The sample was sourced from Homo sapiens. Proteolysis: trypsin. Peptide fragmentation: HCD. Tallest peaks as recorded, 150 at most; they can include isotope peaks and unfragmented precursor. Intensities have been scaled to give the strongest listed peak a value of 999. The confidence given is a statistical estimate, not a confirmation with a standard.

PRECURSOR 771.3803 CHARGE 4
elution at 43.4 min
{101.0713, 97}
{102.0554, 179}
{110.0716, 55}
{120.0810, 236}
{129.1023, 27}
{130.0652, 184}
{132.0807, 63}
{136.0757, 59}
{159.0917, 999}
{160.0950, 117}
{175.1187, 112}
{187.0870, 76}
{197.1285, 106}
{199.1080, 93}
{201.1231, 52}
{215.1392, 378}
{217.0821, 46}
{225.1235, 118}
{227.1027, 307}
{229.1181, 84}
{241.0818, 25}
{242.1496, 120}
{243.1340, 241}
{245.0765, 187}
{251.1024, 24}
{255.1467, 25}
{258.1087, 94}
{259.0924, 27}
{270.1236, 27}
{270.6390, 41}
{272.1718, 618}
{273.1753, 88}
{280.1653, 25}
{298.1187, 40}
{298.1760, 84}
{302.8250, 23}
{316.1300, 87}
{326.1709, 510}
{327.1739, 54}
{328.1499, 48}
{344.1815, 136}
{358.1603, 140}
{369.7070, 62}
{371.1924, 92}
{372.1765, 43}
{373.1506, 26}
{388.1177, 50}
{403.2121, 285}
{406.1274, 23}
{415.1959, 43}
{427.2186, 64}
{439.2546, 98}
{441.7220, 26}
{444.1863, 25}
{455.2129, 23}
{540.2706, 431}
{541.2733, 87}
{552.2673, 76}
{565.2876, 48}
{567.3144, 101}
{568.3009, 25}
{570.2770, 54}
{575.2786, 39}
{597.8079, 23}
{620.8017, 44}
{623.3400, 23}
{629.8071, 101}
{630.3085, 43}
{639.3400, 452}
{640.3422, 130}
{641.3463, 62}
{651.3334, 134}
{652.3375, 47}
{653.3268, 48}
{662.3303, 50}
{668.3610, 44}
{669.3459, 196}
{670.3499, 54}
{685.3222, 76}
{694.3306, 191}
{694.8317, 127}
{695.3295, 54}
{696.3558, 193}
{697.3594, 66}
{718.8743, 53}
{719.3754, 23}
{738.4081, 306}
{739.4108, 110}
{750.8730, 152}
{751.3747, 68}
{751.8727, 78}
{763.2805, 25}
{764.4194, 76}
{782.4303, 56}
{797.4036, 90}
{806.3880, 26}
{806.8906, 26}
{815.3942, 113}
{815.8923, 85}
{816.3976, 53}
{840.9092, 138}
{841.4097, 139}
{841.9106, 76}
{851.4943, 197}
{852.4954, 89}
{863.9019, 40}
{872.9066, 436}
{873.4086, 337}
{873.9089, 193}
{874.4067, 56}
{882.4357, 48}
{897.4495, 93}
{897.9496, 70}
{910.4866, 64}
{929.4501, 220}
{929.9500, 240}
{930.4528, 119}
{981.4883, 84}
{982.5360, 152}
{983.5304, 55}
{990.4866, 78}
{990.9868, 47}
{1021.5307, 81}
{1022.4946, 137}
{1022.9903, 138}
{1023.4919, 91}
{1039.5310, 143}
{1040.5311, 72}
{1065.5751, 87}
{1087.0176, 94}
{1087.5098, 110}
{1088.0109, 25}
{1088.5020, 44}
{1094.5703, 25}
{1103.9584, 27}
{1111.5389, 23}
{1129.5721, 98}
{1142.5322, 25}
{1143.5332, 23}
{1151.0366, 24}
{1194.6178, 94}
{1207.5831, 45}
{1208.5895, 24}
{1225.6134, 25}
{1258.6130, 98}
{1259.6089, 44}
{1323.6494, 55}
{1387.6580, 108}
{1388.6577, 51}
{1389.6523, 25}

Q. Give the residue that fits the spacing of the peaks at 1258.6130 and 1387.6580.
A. The match is glutamate (E): gap 129.0450, residue mass 129.0426.

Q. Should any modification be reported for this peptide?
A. Yes: oxidation on M17.

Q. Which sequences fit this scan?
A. ELTPEVLQEWLDELEEM[+15.9949]MLVVHMPR
Certainty: fairly confident

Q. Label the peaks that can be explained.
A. 175.1187 = y1 +R, 272.1718 = y2 +P, 403.2121 = y3 +M, 540.2706 = y4 +H, 270.6390 = y4^2+, 639.3400 = y5 +V, 738.4081 = y6 +V, 369.7070 = y6^2+, 851.4943 = y7 +L, 982.5360 = y8 +M, 1129.5721 = y9 +M[+15.9949], 565.2876 = y9^2+, 1258.6130 = y10 +E, 629.8071 = y10^2+, 1387.6580 = y11 +E, 694.3306 = y11^2+, 750.8730 = y12^2+ +L, 815.3942 = y13^2+ +E, 872.9066 = y14^2+ +D, 929.4501 = y15^2+ +L, 1022.4946 = y16^2+ +W, 1087.0176 = y17^2+ +E, 1151.0366 = y18^2+ +Q, 1207.5831 = y19^2+ +L, 243.1340 = b2 +EL, 344.1815 = b3 +T, 570.2770 = b5 +PE, 669.3459 = b6 +V, 782.4303 = b7 +L, 910.4866 = b8 +Q, 1039.5310 = b9 +E, 1225.6134 = b10 +W, 255.1467 = y2-NH3, 1065.5751 = y9-CH4SO, 1194.6178 = y10-CH4SO, 597.8079 = y10-CH4SO^2+, 620.8017 = y10-H2O^2+, 1323.6494 = y11-CH4SO, 662.3303 = y11-CH4SO^2+, 685.3222 = y11-H2O^2+, 718.8743 = y12-CH4SO^2+, 806.3880 = y13-H2O^2+, 840.9092 = y14-CH4SO^2+, 863.9019 = y14-H2O^2+, 897.4495 = y15-CH4SO^2+, 990.4866 = y16-CH4SO^2+, 1142.5322 = y18-NH3^2+, 225.1235 = b2-H2O, 326.1709 = b3-H2O, 552.2673 = b5-H2O, 651.3334 = b6-H2O, 764.4194 = b7-H2O, 102.0554 = a1, 215.1392 = a2, 641.3463 = a6, 199.1080 = TP internal, 201.1231 = EV-CO internal, 217.0821 = DE-CO internal, 227.1027 = PE internal, 229.1181 = EV internal, 241.0818 = EE-H2O internal, 242.1496 = LQ internal, 245.0765 = DE internal, 258.1087 = QE internal, 259.0924 = EE internal, 298.1187 = EW-H2O internal, 316.1300 = EW internal, 328.1499 = TPE internal, 358.1603 = LDE internal, 371.1924 = LQE internal, 372.1765 = ELE internal, 388.1177 = EEM[+15.9949]-H2O internal, 406.1274 = EEM[+15.9949] internal, 415.1959 = WLD internal, 427.2186 = TPEV internal, 439.2546 = PEVL internal, 444.1863 = QEW internal, 567.3144 = PEVLQ internal, 696.3558 = PEVLQE internal, 101.0713 = imm. Q, 110.0716 = imm. H, 159.0917 = imm. W, 160.0950 = imm. W iso1, 273.1753 = y2 iso1, 327.1739 = b3-H2O iso1, 541.2733 = y4 iso1, 630.3085 = y10^2+ iso1, 640.3422 = y5 iso1, 652.3375 = b6-H2O iso1, 670.3499 = b6 iso1, 694.8317 = y11^2+ iso1, 695.3295 = y11^2+ iso2, 697.3594 = PEVLQE internal iso1, 719.3754 = y12-CH4SO^2+ iso1, 739.4108 = y6 iso1, 751.3747 = y12^2+ iso1, 751.8727 = y12^2+ iso2, 806.8906 = y13-H2O^2+ iso1, 815.8923 = y13^2+ iso1, 816.3976 = y13^2+ iso2, 841.4097 = y14-CH4SO^2+ iso1, 841.9106 = y14-CH4SO^2+ iso2, 852.4954 = y7 iso1, 873.4086 = y14^2+ iso1, 873.9089 = y14^2+ iso2, 874.4067 = y14^2+ iso3, 897.9496 = y15-CH4SO^2+ iso1, 929.9500 = y15^2+ iso1, 930.4528 = y15^2+ iso2, 990.9868 = y16-CH4SO^2+ iso1, 1022.9903 = y16^2+ iso1, 1023.4919 = y16^2+ iso2, 1040.5311 = b9 iso1, 1087.5098 = y17^2+ iso1, 1088.0109 = y17^2+ iso2, 1259.6089 = y10 iso1, 1388.6577 = y11 iso1, 1389.6523 = y11 iso2

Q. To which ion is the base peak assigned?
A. It is imm. W at m/z 159.0917: the immonium ion of tryptophan.

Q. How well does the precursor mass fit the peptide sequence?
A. Calc. m/z 771.3788, error +1.9 ppm.